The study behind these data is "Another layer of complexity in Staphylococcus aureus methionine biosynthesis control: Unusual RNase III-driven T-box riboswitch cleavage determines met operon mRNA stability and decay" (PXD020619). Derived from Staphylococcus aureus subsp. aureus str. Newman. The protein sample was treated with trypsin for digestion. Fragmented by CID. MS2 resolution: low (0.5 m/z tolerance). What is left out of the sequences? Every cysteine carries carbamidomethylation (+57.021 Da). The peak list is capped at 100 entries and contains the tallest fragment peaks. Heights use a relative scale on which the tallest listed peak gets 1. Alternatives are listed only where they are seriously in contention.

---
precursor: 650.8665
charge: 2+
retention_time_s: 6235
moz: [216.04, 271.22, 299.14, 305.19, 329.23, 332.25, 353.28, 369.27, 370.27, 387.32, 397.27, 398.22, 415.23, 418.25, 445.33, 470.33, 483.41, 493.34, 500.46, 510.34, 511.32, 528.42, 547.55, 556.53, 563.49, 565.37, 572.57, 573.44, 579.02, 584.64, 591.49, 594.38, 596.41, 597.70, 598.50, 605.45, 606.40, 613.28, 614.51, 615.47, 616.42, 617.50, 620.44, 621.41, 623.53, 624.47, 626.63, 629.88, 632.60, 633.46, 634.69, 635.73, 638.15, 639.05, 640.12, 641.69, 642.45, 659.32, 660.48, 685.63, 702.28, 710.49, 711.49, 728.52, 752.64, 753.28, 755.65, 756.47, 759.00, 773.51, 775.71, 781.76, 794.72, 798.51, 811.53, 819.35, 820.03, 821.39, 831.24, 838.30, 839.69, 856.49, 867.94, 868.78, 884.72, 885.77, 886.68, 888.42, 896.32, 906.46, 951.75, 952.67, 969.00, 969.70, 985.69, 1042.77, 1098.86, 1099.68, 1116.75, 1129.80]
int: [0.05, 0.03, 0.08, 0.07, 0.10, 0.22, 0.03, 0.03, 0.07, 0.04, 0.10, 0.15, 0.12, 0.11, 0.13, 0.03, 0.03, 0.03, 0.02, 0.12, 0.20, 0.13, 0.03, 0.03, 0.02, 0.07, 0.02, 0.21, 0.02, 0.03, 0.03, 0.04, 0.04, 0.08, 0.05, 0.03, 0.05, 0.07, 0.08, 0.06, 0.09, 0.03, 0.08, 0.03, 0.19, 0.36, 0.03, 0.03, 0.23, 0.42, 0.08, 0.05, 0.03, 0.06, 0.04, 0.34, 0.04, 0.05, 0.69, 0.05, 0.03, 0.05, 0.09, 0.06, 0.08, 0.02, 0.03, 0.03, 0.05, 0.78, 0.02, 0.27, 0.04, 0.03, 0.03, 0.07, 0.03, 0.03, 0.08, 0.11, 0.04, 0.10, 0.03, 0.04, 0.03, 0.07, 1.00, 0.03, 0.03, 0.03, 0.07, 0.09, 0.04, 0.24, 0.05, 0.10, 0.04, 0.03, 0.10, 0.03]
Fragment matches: 332.25 y2 | 445.33 y3 | 573.44 y4 | 660.48 y5 | 773.51 y6 | 886.68 y7 | 985.69 y8 | 1042.77 y9 | 1129.80 y10 | 415.23 b5 | 528.42 b6 | 728.52 b8 | 856.49 b9 | 969.70 b10 | 1116.75 b11 | 299.14 b4-NH3 | 397.27 b5-H2O | 398.22 b5-NH3 | 510.34 b6-H2O | 511.32 b6-NH3 | 623.53 b7-H2O | 624.47 b7-NH3 | 710.49 b8-H2O | 711.49 b8-NH3 | 952.67 b10-NH3 | 641.69 precursor-H2O++
Peptide call: GNSGVILSQLFR(+10) [99%]
Modified residues: a heavy SILAC label on R12; Molecular formula: C51[13C]6H95N13[15N]4O17; Matched intensity: 58%; Protein match: Uncharacterized protein SAV1226 (SAV1226, Q99UP2); Taxon: Staphylococcus aureus; Observed mass: 1299.718 Da; Stretches of unproven order: G1-N2